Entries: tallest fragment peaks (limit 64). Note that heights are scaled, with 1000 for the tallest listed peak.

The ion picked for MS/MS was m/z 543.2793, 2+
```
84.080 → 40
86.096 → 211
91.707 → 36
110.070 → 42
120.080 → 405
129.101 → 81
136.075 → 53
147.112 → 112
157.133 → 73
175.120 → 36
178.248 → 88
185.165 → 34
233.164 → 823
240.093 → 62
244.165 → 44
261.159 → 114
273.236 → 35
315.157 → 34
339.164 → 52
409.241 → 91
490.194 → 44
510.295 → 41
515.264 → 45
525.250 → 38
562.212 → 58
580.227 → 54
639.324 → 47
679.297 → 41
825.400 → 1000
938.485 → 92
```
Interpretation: FIGEETYVK, confident
Chemical formula: C51H76N10O16 | Matched intensity: 79% | Bonds covered: 6 of 8 | Order not shown by the fragments: G3-E4, Y7-V8
Assignments: [(84.08, "immonium K-NH3"), (86.10, "immonium L/I"), (120.08, "immonium F"), (129.10, "y1-H2O"), (136.08, "immonium Y"), (147.11, "y1"), (233.16, "a2"), (261.16, "b2"), (409.24, "y3"), (510.30, "y4"), (639.32, "y5"), (825.40, "y7"), (938.49, "y8")]

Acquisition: Conditions of this sample: organism: Saccharomyces cerevisiae. The proteins underwent trypsin digestion. Fragment ions were generated by HCD.